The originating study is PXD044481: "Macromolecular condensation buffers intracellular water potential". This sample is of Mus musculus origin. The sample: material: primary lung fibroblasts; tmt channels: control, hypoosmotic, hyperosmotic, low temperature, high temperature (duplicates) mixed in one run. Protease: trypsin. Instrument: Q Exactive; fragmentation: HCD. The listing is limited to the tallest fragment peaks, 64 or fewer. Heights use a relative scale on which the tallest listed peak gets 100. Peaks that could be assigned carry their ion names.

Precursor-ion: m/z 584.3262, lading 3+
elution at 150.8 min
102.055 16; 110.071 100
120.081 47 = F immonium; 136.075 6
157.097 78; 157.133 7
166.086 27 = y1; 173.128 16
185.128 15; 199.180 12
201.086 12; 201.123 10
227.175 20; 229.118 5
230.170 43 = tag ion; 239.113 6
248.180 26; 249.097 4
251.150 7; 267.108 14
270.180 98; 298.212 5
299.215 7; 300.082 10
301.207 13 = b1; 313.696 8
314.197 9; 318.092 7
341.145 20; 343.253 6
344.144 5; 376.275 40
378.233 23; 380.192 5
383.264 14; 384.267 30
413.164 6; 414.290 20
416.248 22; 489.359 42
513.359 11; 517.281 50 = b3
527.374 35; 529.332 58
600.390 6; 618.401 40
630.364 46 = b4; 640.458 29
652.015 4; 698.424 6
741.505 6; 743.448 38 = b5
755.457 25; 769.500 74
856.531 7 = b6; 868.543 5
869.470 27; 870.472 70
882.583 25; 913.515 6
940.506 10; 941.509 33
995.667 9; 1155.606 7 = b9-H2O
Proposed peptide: [TMT6plex]-ATDLLLDDSLVSLF
Confidence: 90%
PTMs: a TMT 6/10/11-plex tag on the N-terminus | Formula: C77[13C]4H132N15[15N]O26 | Calculated monoisotopic mass: 1749.9603 Da | Precursor mass error: -2.0 ppm | Share of listed intensity explained: 19% | From protein: Peroxiredoxin-5, mitochondrial (Prdx5, P99029) | Organism: Mus musculus | Measured neutral mass: 1749.957 Da